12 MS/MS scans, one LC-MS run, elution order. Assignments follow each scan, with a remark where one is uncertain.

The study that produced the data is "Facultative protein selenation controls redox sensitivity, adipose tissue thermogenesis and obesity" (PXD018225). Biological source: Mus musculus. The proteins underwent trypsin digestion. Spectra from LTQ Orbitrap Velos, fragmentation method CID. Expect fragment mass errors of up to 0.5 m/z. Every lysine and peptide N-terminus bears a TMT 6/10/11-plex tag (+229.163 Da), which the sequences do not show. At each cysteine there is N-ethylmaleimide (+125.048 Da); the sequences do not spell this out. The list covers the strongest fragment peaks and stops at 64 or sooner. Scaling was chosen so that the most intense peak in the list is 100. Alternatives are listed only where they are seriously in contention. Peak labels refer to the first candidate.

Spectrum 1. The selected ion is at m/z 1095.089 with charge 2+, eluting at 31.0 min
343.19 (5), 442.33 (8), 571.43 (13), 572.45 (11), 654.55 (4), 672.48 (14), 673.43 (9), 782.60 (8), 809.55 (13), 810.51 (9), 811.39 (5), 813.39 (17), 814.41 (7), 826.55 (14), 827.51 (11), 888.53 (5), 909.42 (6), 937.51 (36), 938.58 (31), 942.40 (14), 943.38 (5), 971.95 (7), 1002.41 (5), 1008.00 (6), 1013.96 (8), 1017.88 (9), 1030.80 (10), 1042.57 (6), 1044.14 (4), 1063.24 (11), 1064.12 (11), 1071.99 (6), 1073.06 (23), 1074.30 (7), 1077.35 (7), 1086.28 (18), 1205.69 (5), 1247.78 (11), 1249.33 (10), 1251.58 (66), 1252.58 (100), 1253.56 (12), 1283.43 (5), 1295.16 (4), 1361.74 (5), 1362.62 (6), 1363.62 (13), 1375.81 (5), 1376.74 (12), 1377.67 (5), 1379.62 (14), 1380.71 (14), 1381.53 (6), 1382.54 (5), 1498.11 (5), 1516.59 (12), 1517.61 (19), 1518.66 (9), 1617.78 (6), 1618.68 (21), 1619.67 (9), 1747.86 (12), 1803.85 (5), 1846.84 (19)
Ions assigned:
1251.58 y11
937.51 b6
813.39 y7
1379.62 y12
672.48 b4
942.40 y8
1380.71 y12 isotope
809.55 b5 or y14++
571.43 b3
1516.59 y13
442.33 b2
814.41 y7 isotope
1362.62 y12-NH3
1617.78 y14
909.42 a6
343.19 b1
1375.81 b10
943.38 y8 isotope
1361.74 y12-H2O
654.55 b4-H2O
Assignment: IVETHQPIVETYYGPGR picked at isotope +1 - about even; alternatively IVETHQ[Deamidated]PIVETYYGPGR - about even
The 1 Da shift has two readings: isotope or deamidation.

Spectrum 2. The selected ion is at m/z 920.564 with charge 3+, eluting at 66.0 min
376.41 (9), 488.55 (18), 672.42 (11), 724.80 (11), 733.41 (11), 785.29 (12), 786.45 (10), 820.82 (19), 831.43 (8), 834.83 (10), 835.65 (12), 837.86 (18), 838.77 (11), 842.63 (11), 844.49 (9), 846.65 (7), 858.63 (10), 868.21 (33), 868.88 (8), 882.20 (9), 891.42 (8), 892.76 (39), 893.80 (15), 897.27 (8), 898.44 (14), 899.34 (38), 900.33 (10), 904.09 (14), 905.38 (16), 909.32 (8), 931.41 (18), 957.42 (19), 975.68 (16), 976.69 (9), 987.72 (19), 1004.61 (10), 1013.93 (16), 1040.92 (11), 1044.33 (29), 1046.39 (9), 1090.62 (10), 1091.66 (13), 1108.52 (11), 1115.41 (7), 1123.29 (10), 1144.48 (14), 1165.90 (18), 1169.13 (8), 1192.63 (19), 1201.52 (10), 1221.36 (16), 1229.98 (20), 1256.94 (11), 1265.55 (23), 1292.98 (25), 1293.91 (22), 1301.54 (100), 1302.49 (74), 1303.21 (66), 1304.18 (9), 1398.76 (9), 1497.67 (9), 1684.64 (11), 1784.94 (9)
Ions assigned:
892.76 b11++
1044.33 y11++
1229.98 y14++
987.72 y10++
1192.63 b14++
957.42 b12++
837.86 y8++
1165.90 y13++
488.55 y4++
931.41 y9++
1013.93 b13++
975.68 y4
898.44 b6
785.29 b5
733.41 y2
724.80 y6++
672.42 b4
1108.52 y12++
1090.62 y5
834.83 b10++
1004.61 b13-H2O++
976.69 y4 isotope
376.41 y1
846.65 y3
Assignment: AQNELIWNIKDELKK picked at isotope +1 - highly likely

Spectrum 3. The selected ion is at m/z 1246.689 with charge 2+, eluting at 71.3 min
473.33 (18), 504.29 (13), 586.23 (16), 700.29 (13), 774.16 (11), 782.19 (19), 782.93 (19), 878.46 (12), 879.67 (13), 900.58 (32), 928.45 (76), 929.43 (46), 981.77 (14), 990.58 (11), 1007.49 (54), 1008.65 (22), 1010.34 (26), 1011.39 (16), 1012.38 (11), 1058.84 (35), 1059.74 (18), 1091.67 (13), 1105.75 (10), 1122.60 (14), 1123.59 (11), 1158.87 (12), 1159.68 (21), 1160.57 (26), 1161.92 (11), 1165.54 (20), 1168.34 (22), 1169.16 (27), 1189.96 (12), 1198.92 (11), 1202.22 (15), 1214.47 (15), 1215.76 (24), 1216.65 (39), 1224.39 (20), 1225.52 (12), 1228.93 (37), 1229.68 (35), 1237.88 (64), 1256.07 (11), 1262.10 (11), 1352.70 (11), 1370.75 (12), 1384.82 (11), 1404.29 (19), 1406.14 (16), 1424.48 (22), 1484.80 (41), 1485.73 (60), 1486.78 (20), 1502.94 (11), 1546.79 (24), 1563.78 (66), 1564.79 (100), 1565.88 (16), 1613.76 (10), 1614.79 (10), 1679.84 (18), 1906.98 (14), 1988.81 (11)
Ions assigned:
928.45 b6
1563.78 y11
1007.49 y6
929.43 b6 isotope
1484.80 b11
1058.84 b16++
900.58 a6
1010.34 y15++
1546.79 y11-NH3
1008.65 y6 isotope
473.33 b2
586.23 b3
1122.60 y7
504.29 y2
700.29 b4
878.46 y5
1352.70 b10-NH3
1123.59 y7 isotope
990.58 y6-NH3
1613.76 b12
1614.79 b12 isotope
Assignment: NEINIDTLARDEFNLQK picked at isotope +1 - almost certain

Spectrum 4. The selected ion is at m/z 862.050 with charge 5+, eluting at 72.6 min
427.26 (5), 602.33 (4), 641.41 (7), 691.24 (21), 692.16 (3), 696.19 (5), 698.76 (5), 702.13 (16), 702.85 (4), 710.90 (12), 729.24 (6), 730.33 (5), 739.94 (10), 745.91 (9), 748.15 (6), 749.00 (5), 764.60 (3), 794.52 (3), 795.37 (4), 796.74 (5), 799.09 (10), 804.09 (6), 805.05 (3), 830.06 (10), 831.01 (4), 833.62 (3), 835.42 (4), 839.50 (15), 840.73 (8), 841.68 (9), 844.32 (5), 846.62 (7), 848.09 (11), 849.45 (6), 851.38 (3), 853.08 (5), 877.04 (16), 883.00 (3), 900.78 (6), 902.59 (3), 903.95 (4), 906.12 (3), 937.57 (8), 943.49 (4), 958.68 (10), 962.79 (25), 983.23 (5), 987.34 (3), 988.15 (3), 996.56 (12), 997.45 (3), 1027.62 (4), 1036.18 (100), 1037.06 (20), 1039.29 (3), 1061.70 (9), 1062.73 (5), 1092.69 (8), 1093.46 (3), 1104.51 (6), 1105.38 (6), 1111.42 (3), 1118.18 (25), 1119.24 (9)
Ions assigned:
1036.18 y16++
962.79 y22+++
1118.18 b16++
691.24 y16+++
877.04 y19+++
839.50 b13++ or y13-H2O++
996.56 y23+++
710.90 b10++
848.09 y18+++
799.09 y12++
1061.70 b15++
1092.69 y17++
1104.51 b7
844.32 b5
602.33 b3
Assignment: SWVNQMESQTGEASKLPYDVTPEQALSHEEVK picked at isotope +1 - almost certain

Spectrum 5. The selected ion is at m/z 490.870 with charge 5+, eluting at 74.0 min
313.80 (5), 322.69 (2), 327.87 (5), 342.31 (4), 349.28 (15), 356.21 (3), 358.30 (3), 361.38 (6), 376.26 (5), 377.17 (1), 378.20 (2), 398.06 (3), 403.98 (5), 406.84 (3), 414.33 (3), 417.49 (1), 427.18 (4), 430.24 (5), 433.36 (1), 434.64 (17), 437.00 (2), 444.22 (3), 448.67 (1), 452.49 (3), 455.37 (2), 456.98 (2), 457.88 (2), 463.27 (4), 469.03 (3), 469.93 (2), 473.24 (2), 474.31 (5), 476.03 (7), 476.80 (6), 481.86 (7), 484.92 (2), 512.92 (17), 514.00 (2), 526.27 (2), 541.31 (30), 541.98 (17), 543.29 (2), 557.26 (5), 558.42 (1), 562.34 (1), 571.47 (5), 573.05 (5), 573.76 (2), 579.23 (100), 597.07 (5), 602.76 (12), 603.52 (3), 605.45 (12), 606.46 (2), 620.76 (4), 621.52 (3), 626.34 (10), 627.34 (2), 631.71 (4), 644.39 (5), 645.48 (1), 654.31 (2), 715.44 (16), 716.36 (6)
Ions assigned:
579.23 y13+++
541.31 y7++
512.92 y6++
715.44 b5
602.76 y14+++
605.45 y8++
626.34 y3 or b4-H2O
716.36 b5 isotope
557.26 b3
376.26 y1
644.39 b4
444.22 b2
645.48 b4 isotope
377.17 y1 isotope
558.42 b3 isotope
Assignment: VDISAPDVDVQGPDWHLK picked at isotope +1 - almost certain

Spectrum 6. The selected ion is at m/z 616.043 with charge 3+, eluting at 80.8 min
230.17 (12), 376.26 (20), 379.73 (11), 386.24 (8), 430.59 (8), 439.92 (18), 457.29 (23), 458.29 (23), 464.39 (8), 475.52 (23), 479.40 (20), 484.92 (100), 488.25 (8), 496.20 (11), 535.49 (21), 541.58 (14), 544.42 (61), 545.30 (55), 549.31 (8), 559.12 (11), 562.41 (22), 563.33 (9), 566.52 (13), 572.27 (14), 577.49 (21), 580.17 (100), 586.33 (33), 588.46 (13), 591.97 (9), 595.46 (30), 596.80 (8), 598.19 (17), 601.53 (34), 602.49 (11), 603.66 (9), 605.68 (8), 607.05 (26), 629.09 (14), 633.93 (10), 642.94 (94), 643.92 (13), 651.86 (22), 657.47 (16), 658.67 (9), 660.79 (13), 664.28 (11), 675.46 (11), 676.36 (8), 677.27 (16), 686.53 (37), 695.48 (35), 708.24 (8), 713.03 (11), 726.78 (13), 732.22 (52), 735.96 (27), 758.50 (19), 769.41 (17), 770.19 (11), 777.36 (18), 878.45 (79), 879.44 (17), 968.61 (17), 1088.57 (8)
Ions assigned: none
Assignment: no peptide assigned

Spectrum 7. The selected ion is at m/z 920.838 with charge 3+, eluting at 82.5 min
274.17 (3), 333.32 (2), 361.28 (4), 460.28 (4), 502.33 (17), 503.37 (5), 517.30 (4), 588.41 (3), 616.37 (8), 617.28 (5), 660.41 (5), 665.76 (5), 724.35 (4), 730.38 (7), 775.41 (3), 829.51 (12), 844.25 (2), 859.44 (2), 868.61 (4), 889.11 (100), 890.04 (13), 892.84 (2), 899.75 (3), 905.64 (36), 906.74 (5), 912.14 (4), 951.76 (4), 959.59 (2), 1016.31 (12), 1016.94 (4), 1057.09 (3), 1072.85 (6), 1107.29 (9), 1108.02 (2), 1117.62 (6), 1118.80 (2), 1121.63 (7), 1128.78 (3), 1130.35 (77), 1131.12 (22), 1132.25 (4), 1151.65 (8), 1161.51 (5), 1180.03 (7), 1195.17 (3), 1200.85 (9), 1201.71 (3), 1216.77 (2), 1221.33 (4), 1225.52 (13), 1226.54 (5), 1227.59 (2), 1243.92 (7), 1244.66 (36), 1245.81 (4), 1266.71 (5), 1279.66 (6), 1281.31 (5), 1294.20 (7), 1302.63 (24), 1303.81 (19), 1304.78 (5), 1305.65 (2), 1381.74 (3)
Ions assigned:
1130.35 b16++
1302.63 b10
1303.81 b10 isotope
502.33 y4
1016.31 b14++
1200.85 y19++
730.38 y6
1072.85 b15++
503.37 y4 isotope
951.76 b13++
361.28 b1
460.28 b2
775.41 b5
274.17 y2
859.44 y7
333.32 a1
1216.77 y8
959.59 b7
Assignment: MVNSNLAS[Formyl]VEELKEIDVEVR - highly likely

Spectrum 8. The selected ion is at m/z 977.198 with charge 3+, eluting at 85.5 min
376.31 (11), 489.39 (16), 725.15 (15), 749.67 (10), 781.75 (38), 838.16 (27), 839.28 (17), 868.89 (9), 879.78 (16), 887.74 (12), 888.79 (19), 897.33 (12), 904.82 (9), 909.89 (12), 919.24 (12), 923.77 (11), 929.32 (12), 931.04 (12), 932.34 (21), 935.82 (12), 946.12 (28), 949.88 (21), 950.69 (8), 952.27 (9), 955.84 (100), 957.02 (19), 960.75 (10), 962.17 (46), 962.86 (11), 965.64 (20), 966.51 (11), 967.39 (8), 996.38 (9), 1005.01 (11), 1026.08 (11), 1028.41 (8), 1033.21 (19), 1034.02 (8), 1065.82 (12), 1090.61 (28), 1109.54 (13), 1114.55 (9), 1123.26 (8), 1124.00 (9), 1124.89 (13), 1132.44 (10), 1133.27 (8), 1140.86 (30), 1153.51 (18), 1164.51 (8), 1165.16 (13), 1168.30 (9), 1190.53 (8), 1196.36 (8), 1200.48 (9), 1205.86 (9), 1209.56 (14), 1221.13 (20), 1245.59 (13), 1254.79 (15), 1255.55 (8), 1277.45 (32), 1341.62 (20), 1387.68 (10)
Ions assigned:
781.75 b11++
1277.45 b20++
1090.61 b17++
838.16 b12++
932.34 b14++
888.79 b13++
1033.21 b16++
1153.51 y8
489.39 y2
1254.79 y9
725.15 b10++
376.31 y1
1026.08 y16++
749.67 y4
1164.51 b18++
Assignment: CIAVHPTQPFILTSSDDM[Oxidation]LIK picked at isotope +1 - almost certain

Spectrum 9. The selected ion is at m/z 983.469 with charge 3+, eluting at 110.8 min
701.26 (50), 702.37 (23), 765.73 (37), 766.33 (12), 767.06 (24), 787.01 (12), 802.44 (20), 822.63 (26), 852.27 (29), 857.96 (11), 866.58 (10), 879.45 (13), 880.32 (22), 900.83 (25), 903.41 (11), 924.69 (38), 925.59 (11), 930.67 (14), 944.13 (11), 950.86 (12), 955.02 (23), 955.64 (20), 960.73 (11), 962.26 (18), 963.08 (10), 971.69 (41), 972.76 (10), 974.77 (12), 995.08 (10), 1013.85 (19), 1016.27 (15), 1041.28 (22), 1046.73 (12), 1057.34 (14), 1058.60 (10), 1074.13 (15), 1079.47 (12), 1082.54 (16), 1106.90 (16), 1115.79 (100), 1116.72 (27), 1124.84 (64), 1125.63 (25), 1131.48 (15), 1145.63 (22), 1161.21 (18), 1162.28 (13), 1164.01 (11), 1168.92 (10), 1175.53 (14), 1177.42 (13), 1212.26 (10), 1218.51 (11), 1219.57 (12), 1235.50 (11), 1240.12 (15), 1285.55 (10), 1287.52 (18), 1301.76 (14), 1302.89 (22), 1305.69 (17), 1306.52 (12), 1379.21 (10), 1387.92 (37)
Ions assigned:
1115.79 b18-H2O++
1124.84 b18++
701.26 y6
765.73 b12++
1387.92 b23++
822.63 b13++
702.37 y6 isotope
802.44 y7
1305.69 y11
1074.13 b17++
1131.48 y9
1301.76 b21++
1306.52 y11 isotope
903.41 y8
1218.51 y10
1285.55 b10
Assignment: PGCFVAGADINMLSSCTTPQEATR - highly likely

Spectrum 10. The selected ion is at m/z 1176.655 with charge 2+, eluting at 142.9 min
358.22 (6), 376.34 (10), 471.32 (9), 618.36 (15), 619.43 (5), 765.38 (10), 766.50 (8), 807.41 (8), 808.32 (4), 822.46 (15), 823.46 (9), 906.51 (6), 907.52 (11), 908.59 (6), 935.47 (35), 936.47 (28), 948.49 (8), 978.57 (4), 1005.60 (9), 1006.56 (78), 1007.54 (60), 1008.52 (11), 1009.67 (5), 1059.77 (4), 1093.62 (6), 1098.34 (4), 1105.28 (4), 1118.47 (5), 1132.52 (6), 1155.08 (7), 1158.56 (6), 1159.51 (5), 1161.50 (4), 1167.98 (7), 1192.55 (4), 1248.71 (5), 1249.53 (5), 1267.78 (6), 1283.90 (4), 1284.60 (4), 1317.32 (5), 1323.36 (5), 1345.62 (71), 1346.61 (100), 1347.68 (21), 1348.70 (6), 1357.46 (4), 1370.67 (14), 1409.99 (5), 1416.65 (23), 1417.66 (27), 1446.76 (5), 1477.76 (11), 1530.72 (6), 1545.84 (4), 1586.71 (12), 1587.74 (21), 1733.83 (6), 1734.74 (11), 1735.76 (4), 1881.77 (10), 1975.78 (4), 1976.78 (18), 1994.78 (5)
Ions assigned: none
Assignment: no reliable match

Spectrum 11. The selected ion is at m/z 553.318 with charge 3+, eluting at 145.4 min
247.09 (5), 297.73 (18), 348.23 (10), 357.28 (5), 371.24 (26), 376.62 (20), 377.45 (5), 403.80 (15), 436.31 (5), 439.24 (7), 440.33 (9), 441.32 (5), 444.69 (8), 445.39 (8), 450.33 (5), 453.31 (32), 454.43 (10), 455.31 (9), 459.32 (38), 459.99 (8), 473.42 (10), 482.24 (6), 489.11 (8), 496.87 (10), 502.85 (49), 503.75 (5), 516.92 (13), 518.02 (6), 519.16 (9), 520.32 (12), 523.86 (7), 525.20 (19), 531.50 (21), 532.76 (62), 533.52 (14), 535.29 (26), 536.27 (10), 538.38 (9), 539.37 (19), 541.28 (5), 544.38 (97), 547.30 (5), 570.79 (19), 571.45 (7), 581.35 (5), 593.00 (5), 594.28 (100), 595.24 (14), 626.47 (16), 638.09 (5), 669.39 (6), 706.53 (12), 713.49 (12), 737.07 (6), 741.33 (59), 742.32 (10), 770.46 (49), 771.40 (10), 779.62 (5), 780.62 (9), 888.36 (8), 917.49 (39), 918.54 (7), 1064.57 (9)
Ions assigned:
594.28 y5
532.76 b8++
741.33 y6
770.46 b6
917.49 b7
459.32 b7++
371.24 y6++
297.73 y5++
626.47 b4
595.24 y5 isotope
516.92 y9++
706.53 b11++
713.49 b5
742.32 y6 isotope
771.40 b6 isotope
473.42 y8++
1064.57 b8
444.69 y7++
888.36 y7
918.54 b7 isotope
523.86 b8-H2O++
638.09 b10++
247.09 y2
450.33 b7-H2O++
547.30 precursor-H2O+++
581.35 b9++
Assignment: LLGLSGFFPLHPM - almost certain

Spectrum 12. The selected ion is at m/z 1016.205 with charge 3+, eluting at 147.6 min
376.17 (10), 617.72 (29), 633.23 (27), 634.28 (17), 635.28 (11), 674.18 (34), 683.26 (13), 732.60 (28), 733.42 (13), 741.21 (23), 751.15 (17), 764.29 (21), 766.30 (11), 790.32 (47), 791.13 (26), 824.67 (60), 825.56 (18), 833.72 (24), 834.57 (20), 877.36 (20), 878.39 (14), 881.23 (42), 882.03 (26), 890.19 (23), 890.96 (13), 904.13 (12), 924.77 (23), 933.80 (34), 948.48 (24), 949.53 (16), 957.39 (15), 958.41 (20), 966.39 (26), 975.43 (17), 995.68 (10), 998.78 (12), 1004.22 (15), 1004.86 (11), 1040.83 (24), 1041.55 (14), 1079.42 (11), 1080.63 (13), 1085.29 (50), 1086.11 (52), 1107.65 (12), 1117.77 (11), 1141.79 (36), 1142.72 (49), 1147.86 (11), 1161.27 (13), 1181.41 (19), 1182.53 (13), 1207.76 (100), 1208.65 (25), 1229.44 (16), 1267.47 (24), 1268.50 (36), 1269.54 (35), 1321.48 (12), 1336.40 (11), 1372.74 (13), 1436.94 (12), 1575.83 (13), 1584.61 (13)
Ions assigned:
824.67 b15-H2O++
1085.29 b20++
790.32 b14++
881.23 b16-H2O++
1141.79 b21++
933.80 b17++
732.60 b13++
633.23 y4
833.72 b15++
1040.83 b19-H2O++
1267.47 y10
948.48 y7 or y16++
924.77 b17-H2O++
890.19 b16++
764.29 y5
877.36 y6
878.39 y6 isotope
1321.48 b23++
1079.42 y8
376.17 b5++
Assignment: LGTLHGGLTATLVDSISTMALMCTER picked at isotope +1 - highly likely